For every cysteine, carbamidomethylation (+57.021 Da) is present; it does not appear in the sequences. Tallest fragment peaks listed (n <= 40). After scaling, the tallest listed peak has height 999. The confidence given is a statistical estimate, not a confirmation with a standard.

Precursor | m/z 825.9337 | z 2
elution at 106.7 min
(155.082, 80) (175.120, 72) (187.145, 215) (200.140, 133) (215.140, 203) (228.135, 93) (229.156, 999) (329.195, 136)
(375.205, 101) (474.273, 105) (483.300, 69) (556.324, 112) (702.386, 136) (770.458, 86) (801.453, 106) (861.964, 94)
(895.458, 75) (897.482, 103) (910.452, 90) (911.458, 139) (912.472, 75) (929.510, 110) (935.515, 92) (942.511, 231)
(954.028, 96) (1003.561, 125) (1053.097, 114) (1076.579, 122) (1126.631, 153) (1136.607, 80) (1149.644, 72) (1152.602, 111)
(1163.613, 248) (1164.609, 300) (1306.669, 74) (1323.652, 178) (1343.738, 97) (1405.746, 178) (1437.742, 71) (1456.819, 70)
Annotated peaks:
mz,ion
175.120,y1 +R
474.273,y4 +ELG
702.386,y6 +LD
801.453,y7 +V
929.510,y8 +Q
1076.579,y9 +F
1163.613,y10 +S
1323.652,y11 +C
215.140,b2 +TL
912.472,y8-NH3
187.145,a2
375.205,internal-FQV
1164.609,y10 M+1
Proposed sequence: TLLCSFQVLDELGR
Estimated confidence: 99%
Bonds covered: 9 of 13
Measured neutral mass: 1649.853 Da

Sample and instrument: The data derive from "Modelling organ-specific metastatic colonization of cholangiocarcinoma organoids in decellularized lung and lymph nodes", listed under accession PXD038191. The biological source of the sample is Homo sapiens. Recorded for this sample: material: decellularized lung tissue. The protease used was trypsin. The fragmentation method was HCD, and the measurements were made on Orbitrap Fusion Lumos.